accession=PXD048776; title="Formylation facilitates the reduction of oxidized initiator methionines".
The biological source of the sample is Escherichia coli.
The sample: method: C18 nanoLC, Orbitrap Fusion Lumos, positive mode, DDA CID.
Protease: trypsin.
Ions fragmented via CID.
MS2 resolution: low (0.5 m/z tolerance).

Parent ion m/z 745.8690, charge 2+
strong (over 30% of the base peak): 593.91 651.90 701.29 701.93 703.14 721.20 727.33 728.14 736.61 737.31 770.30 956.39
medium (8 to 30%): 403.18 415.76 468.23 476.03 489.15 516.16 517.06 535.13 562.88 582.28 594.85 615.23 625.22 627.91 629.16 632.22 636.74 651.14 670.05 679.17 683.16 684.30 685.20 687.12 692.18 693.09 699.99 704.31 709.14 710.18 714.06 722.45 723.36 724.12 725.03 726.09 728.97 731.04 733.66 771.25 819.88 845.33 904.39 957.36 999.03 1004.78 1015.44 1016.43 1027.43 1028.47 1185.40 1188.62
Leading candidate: M[Oxidation]SASAAWPALLNDK (fairly high)
PTMs: oxidation on M1 | Chemical formula: C65H103N17O21S | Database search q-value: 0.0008 | Protein match: Thioesterase 1/protease 1/lysophospholipase L1 (tesA, P0ADA1) | Location: 43-56 | Species: Escherichia coli | Measured neutral mass: 1489.723 Da
Matched peaks:
y(7) 770.30
precursor-H2O^2 736.61
y(8) 956.39
b(7) 721.20
y(9) 1027.43
y(11) 1185.40
y(7) M+1 771.25
b(6)-H2O 517.06
y(8) M+1 957.36
b(6) 535.13
y(9) M+1 1028.47
y(4) 489.15